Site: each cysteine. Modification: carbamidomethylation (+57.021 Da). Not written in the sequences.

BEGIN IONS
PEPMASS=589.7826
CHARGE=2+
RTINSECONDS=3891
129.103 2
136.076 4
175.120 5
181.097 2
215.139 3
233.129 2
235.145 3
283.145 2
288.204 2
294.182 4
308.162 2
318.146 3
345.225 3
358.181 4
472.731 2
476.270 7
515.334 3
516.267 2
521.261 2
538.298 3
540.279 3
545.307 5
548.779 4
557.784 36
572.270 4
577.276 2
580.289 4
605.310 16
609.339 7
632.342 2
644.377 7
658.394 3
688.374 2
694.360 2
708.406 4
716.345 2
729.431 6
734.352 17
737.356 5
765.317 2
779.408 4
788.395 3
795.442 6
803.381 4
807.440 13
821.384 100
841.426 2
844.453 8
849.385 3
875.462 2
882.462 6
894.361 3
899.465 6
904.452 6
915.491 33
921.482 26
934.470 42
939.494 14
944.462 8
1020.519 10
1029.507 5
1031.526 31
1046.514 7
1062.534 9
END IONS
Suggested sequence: M[+15.9949]PISEEMLGR (prob. 99%)
Theoretical neutral mass: 1177.5471 Da; Precursor error: +3.0 ppm; Matched intensity: 51%; Backbone bonds with an ion: 8 of 9; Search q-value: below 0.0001; Neutral mass: 1177.551 Da
Explained peaks: 175.120 is y1; 181.097 is b2-CH4SO; 294.182 is b3-CH4SO; 345.225 is y3; 358.181 is b3; 476.270 is y4; 516.267 is y9 2+; 557.784 is p-CH4SO 2+; 605.310 is y5; 716.345 is y6-H2O; 734.352 is y6; 803.381 is y7-H2O; 821.384 is y7; 934.470 is y8; 1031.526 is y9
Further peaks fit a co-eluting peptide: YVADALSVSPR, 2+, precursor 589.32. Ions: 545.307 is y5; 658.394 is y6; 729.431 is y7; 844.453 is y8; 915.491 is y9

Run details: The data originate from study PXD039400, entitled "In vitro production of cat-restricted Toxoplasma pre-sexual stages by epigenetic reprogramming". Organisms in this study: Homo sapiens and Toxoplasma gondii RH. Conditions of this sample: strain: RH AP2XII-1 mAID / AP2XI-2 mAID; material: infected human foreskin fibroblast cells; genotype: AP2XII-1 and AP2XI-2 conditional double knockdown (auxin-inducible degron); treatment: indole-3-acetic acid (AP2 depletion); time: 48 h; medium: DMEM with 10% fetal bovine serum. Digestion: trypsin. Data acquired on Q Exactive HF.